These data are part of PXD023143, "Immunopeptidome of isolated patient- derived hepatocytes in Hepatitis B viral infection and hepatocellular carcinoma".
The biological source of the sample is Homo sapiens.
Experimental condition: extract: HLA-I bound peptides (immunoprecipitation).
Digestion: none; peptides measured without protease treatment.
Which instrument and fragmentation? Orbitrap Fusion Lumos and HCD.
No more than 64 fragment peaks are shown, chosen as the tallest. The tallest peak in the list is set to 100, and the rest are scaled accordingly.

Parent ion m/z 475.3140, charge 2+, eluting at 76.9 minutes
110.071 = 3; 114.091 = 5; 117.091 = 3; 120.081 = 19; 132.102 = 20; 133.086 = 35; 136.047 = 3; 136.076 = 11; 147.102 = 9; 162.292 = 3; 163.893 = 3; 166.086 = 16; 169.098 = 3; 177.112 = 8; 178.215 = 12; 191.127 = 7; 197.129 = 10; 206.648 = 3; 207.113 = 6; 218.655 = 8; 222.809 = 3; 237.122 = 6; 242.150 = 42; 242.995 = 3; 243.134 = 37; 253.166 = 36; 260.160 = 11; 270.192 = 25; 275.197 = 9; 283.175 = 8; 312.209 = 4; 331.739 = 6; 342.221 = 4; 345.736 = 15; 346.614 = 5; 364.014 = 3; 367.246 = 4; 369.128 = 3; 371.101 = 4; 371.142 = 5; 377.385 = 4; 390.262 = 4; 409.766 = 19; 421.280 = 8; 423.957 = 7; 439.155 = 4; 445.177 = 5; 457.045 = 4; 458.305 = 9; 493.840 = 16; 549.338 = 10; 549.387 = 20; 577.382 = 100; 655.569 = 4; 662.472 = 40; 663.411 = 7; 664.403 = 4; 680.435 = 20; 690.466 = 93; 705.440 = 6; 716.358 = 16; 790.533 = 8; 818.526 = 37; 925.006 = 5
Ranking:
1. LRPPLLQL (confident, 99%)
Modifications: none; Elemental formula: C45H80N12O10; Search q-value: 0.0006; From protein: Protein lyl-1 (LYL1, P12980); Residues the ladder does not order: L1-R2, P4-L5
Marked peaks:
110.071 = 3 unknown; 114.091 = 5 y1-H2O; 117.091 = 3 unknown; 120.081 = 19 unknown; 132.102 = 20 y1; 133.086 = 35 unknown; 136.047 = 3 unknown; 136.076 = 11 unknown; 147.102 = 9 unknown; 162.292 = 3 unknown; 163.893 = 3 unknown; 166.086 = 16 unknown; 169.098 = 3 unknown; 177.112 = 8 unknown; 178.215 = 12 unknown; 191.127 = 7 unknown; 197.129 = 10 unknown; 206.648 = 3 unknown; 207.113 = 6 unknown; 218.655 = 8 unknown; 222.809 = 3 unknown; 237.122 = 6 unknown; 242.150 = 42 y2-H2O; 242.995 = 3 unknown; 243.134 = 37 y2-NH3; 253.166 = 36 b2-NH3; 260.160 = 11 y2; 270.192 = 25 b2; 275.197 = 9 unknown; 283.175 = 8 unknown; 312.209 = 4 unknown; 331.739 = 6 unknown; 342.221 = 4 unknown; 345.736 = 15 b6^2; 346.614 = 5 unknown; 364.014 = 3 unknown; 367.246 = 4 b3; 369.128 = 3 unknown; 371.101 = 4 unknown; 371.142 = 5 unknown; 377.385 = 4 unknown; 390.262 = 4 unknown; 409.766 = 19 b7^2; 421.280 = 8 int PPLL; 423.957 = 7 unknown; 439.155 = 4 unknown; 445.177 = 5 unknown; 457.045 = 4 unknown; 458.305 = 9 unknown; 493.840 = 16 unknown; 549.338 = 10 int PPLLQ; 549.387 = 20 a5; 577.382 = 100 b5; 655.569 = 4 unknown; 662.472 = 40 a6; 663.411 = 7 y6-NH3; 664.403 = 4 unknown; 680.435 = 20 y6; 690.466 = 93 b6; 705.440 = 6 unknown; 716.358 = 16 unknown; 790.533 = 8 a7; 818.526 = 37 b7; 925.006 = 5 unknown